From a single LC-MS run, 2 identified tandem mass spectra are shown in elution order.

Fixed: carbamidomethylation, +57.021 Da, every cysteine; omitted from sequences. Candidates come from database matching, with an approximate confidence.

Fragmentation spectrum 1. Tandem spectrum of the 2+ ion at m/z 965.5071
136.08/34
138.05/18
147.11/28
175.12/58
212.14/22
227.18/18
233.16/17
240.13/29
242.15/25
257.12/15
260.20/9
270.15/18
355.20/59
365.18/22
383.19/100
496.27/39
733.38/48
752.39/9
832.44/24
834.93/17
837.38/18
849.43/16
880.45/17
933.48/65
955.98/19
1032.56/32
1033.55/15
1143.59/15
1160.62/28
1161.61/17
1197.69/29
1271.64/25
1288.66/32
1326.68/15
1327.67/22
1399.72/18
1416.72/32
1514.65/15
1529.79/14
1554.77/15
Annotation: 147.11 is y1; 242.15 is LQ internal; 257.12 is QQ internal; 260.20 is y2; 383.19 is b4-H2O; 496.27 is b5-H2O; 733.38 is y6; 752.39 is b7-H2O; 832.44 is y7; 880.45 is b8-H2O; 933.48 is y8; 1032.56 is y9; 1143.59 is y10-NH3; 1160.62 is y10; 1271.64 is y11-NH3; 1288.66 is y11; 1399.72 is y12-NH3; 1416.72 is y12; 1529.79 is y13
Best hit: Q[Deamidated]TAVLQQQVTVNTEELK
Reliability: 98%
Close rivals: none close
Chemical formula: C82H140N22O31
Measured neutral mass: 1929.000 Da

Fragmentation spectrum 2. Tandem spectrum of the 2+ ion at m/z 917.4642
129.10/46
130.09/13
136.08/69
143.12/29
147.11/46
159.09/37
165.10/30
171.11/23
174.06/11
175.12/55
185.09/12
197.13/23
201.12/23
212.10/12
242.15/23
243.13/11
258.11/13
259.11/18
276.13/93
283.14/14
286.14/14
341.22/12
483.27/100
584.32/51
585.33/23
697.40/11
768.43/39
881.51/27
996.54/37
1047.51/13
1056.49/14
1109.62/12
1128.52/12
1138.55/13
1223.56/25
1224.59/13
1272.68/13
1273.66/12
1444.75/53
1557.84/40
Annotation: 136.08 is imm Y; 143.12 is IG-CO internal; 171.11 is IG internal; 175.12 is y1; 212.10 is PN internal; 242.15 is QI internal; 259.11 is b2-NH3; 276.13 is b2; 286.14 is IGD internal; 483.27 is y4; 584.32 is y5; 697.40 is y6; 768.43 is y7; 881.51 is y8; 996.54 is y9; 1047.51 is b9-H2O; 1109.62 is y10; 1272.68 is y11; 1444.75 is y13; 1557.84 is y14
Best hit: FQIGDYLDIAITPPNR at M+1
Reliability: 90%
Close rivals: none close
Chemical formula: C84H129N21O25
Measured neutral mass: 1832.914 Da (M+1 peak)

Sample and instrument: The sample originates from Homo sapiens. The study asks how the preservation method of human colon mucosal biopsies affects quantitative proteome results. Biopsies from two healthy participants were snap frozen, stored in RNAlater, or formalin-fixed and paraffin-embedded either immediately or after 30 min at room temperature. Three biopsies per method and participant were analysed by label-free proteomics. Sample conditions: material: colon mucosal biopsy (sigmoid colon); clinical group: healthy; treatment: formalin-fixed paraffin-embedded; time: 0 min before stabilization; method: label-free nanoLC-MS/MS, Q Exactive Plus, positive HCD. Proteolysis was carried out with trypsin. Fragmentation = HCD.